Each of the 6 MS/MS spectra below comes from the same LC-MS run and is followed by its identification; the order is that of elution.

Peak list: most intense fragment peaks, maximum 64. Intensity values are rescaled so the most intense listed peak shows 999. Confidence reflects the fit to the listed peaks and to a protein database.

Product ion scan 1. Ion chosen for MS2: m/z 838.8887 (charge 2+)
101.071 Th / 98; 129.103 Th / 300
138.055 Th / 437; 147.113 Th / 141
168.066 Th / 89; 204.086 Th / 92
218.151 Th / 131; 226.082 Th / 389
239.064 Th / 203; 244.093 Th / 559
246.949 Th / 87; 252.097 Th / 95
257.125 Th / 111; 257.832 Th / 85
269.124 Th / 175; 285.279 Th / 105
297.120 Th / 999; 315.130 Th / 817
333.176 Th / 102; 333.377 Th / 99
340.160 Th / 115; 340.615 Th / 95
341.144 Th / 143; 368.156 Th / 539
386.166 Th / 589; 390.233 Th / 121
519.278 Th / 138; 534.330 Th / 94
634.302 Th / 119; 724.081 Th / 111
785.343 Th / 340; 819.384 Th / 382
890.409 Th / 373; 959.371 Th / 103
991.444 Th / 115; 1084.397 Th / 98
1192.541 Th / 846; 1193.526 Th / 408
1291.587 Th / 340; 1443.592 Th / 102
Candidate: ENAAVSNTAGQDEATAK (0.99)
Theoretical neutral mass: 1675.7649 Da; Intensity explained: 65%; From protein: Protein phosphatase 1 regulatory subunit 21 (PPP1R21, Q6ZMI0); Neutral mass: 1675.763 Da
Assignments: b3-H2O at 297.120 | y12 at 1192.541 | b3 at 315.130 | b4 at 386.166 | b2 at 244.093 | b4-H2O at 368.156 | b2-H2O at 226.082 | y8 at 819.384 | y9 at 890.409 | y1-H2O at 129.103 | y1 at 147.113 | y5 at 519.278 | y2 at 218.151 | y4 at 390.233 | y6 at 634.302 | internal NAA at 257.125 | imm Q at 101.071

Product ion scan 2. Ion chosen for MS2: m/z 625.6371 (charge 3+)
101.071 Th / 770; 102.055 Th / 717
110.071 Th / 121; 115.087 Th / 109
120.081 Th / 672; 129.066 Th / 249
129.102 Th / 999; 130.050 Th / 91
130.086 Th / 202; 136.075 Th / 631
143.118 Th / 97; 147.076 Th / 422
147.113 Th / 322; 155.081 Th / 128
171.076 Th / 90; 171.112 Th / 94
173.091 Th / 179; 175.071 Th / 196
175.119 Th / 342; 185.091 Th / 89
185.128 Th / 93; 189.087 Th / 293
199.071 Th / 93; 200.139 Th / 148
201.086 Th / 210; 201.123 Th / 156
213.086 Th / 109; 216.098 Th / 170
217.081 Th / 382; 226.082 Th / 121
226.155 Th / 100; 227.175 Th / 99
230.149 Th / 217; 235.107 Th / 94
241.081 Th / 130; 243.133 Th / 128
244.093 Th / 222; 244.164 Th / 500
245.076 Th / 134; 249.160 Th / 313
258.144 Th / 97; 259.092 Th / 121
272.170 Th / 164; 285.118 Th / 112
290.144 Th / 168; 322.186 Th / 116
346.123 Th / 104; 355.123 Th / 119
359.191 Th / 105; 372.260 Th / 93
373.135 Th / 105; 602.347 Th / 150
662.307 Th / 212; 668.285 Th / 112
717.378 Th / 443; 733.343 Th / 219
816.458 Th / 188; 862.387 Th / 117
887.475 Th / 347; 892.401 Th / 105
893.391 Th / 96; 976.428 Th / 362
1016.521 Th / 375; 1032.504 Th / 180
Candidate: SSQAEENIEAVDETKPK (0.99)
Theoretical neutral mass: 1873.8905 Da; Intensity explained: 43%; From protein: Neuromodulin (GAP43, P17677); Neutral mass: 1873.889 Da
Assignments: y1-H2O at 129.102 | imm Q at 101.071 | imm E at 102.055 | y2 at 244.164 | y6 at 717.378 | a2 at 147.076 | y9 at 1016.521 | y8 at 887.475 | y1 at 147.113 | y1-NH3 at 130.086 | b2 at 175.071 | y5 at 602.347 | internal EEN-H2O at 355.123 | b3-H2O at 285.118 | y6++ at 359.191 | internal EEN at 373.135 | internal DET at 346.123 | y2-H2O at 226.155 | y3 at 372.260

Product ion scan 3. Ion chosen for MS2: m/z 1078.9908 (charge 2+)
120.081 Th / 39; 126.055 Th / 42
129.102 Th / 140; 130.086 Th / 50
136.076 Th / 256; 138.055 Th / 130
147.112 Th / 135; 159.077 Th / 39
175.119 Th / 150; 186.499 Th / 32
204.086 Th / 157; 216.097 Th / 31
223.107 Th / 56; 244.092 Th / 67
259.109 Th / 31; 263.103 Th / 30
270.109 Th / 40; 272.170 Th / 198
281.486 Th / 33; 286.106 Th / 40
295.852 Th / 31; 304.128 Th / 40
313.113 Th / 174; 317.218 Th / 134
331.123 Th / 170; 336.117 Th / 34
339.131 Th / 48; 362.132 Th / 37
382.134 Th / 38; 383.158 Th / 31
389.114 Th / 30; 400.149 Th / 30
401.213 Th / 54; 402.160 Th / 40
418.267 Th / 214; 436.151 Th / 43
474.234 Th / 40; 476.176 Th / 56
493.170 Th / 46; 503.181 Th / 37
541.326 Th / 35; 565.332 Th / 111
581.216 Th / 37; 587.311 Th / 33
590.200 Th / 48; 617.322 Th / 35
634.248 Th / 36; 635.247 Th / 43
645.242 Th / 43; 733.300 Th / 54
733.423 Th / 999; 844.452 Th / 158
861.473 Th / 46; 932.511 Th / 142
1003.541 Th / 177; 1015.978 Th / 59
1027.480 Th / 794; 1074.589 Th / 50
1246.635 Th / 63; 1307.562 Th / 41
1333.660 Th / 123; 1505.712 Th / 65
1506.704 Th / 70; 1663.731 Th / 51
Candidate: GDASYSAGDSGDAAAQPAFTGIK (0.99)
Theoretical neutral mass: 2155.9658 Da; Intensity explained: 57%; From protein: Band 4.1-like protein 3 (EPB41L3, Q9Y2J2); Neutral mass: 2155.967 Da
Assignments: y7 at 733.423 | imm Y at 136.076 | y4 at 418.267 | y10 at 1003.541 | b4-H2O at 313.113 | b4 at 331.123 | y8-NH3 at 844.452 | y9 at 932.511 | y1-H2O at 129.102 | y1 at 147.112 | y3 at 317.218 | y14 at 1333.660 | y5 at 565.332 | y16 13C at 1506.704 | b3 at 244.092 | y16 at 1505.712 | y13 at 1246.635 | b5-H2O at 476.176 | y11 at 1074.589 | y1-NH3 at 130.086 | y8 at 861.473 | internal PAFTG at 474.234 | imm F at 120.081 | internal AS at 159.077 | b6 at 581.216 | b7-H2O at 634.248 | a3 at 216.097

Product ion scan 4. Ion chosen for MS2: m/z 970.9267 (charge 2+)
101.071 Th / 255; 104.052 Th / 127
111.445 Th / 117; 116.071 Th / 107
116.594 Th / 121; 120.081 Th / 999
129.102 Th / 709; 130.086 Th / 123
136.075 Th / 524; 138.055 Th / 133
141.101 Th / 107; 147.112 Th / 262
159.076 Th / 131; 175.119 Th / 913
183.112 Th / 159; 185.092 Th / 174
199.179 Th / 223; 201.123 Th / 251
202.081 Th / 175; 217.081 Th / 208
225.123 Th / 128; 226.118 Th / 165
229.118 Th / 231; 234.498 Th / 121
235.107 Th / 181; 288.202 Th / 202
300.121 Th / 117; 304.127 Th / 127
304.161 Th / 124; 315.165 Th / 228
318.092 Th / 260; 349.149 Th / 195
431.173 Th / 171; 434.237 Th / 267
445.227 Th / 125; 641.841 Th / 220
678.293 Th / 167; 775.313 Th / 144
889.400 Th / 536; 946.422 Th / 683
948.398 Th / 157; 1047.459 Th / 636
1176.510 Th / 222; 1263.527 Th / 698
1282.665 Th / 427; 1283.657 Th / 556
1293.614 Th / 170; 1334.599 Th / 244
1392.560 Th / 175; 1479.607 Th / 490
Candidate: FSGGLSESETGPMEEVER (0.99)
Theoretical neutral mass: 1939.8469 Da; Intensity explained: 55%; From protein: Pre-B-cell leukemia transcription factor-interacting protein 1 (PBXIP1, Q96AQ6); Neutral mass: 1939.839 Da
Assignments: imm F at 120.081 | y1 at 175.119 | y11 at 1263.527 | y8 at 946.422 | y9 at 1047.459 | y7 at 889.400 | y13 at 1479.607 | internal LS at 201.123 | internal EV at 229.118 | internal SGGL at 315.165 | y10 at 1176.510 | internal SE at 217.081 | b4 at 349.149 | b2 at 235.107 | internal SGG at 202.081 | y12 at 1392.560 | b7 at 678.293 | internal LS-H2O at 183.112 | y6-NH3 at 775.313 | internal TG at 159.076 | imm M at 104.052 | y2 at 304.161

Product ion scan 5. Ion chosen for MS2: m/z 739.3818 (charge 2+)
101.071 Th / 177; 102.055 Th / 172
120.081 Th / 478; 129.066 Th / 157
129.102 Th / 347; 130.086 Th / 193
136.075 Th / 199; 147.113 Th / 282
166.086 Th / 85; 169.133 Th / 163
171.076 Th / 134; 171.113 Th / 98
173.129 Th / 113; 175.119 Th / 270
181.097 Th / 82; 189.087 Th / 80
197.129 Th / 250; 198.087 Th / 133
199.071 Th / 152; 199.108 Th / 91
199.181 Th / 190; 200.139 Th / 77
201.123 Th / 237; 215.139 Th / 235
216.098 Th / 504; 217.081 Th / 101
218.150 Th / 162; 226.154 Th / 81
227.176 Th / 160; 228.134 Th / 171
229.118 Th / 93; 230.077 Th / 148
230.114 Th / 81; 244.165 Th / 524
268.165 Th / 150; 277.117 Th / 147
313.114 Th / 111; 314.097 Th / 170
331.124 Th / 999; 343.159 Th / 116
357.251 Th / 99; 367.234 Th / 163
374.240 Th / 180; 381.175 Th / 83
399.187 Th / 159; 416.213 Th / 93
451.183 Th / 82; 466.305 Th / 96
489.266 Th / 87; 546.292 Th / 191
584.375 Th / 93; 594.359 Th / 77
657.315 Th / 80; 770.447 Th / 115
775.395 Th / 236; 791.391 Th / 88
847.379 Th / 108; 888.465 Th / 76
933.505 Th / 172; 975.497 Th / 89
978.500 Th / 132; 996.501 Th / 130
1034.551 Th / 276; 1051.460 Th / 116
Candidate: TNDITYADLNLPK (0.99)
Theoretical neutral mass: 1476.7460 Da; Intensity explained: 42%; From protein: Tyrosine-protein phosphatase non-receptor type substrate 1 (SIRPA, P78324); Neutral mass: 1476.749 Da
Assignments: b3 at 331.124 | y2 at 244.165 | b2 at 216.098 | y1-H2O at 129.102 | y1 at 147.113 | y9 at 1034.551 | imm Y at 136.075 | y1-NH3 at 130.086 | y8 at 933.505 | b3-NH3 at 314.097 | b2-NH3 at 199.071 | b2-H2O at 198.087 | internal NDI at 343.159 | y7 at 770.447 | b3-H2O at 313.114 | y3 at 357.251 | y5 at 584.375 | internal TYAD at 451.183 | y2-H2O at 226.154

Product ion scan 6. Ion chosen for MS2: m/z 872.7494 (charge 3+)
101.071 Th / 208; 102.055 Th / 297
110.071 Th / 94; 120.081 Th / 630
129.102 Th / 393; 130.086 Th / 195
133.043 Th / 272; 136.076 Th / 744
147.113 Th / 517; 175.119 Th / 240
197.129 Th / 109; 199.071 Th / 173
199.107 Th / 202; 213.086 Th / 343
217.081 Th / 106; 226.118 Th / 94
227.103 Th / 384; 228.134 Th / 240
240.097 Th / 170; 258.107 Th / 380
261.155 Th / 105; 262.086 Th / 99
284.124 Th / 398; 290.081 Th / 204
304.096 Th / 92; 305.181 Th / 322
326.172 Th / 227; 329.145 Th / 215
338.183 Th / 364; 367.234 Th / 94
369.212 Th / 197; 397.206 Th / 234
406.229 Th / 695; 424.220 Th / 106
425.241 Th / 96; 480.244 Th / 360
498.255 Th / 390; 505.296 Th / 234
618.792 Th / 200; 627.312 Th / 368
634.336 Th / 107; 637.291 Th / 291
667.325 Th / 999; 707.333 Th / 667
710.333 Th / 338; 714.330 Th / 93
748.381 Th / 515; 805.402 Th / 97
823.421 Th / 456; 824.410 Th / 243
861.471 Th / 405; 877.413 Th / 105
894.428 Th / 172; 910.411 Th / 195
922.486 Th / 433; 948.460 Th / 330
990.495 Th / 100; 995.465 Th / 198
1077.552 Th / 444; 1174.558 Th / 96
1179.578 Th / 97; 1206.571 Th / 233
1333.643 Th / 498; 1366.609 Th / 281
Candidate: PEGLTPDLVQEAC[Carbamidomethyl]ESELNEVTGTK (0.99)
Theoretical neutral mass: 2615.2272 Da; Intensity explained: 61%; From protein: Reticulon-4 (RTN4, Q9NQC3); Neutral mass: 2615.226 Da
Assignments: y4 at 406.229 | y1 at 147.113 | y7 at 748.381 | b8 at 823.421 | y10 at 1077.552 | b9 at 922.486 | y8 at 861.471 | b3 at 284.124 | y1-H2O at 129.102 | b5 at 498.255 | b2 at 227.103 | internal QE at 258.107 | b5-H2O at 480.244 | internal PD at 213.086 | b7 at 710.333 | y3 at 305.181 | imm E at 102.055 | y12 at 1366.609 | imm C(cam) at 133.043 | internal VQ at 228.134 | b4 at 397.206 | y5 at 505.296 | y11 at 1206.571 | internal PDL at 326.172 | internal QEA at 329.145 | imm Q at 101.071 | internal C[Carbamidomethyl]E at 290.081 | a2 at 199.107 | a4 at 369.212 | y1-NH3 at 130.086 | internal ES-H2O at 199.071 | internal QE-H2O at 240.097 | y6 at 634.336 | internal ES at 217.081 | y9 at 990.495 | internal C[Carbamidomethyl]E-CO at 262.086 | b11 at 1179.578 | b8-H2O at 805.402 | internal PDLV at 425.241

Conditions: Organism(s): Homo sapiens. Experimental condition: run type: fraction series; material: post-mortem brain tissue; clinical group: dementia; fraction: ERLIC fraction 13. Fragmentation mode: HCD.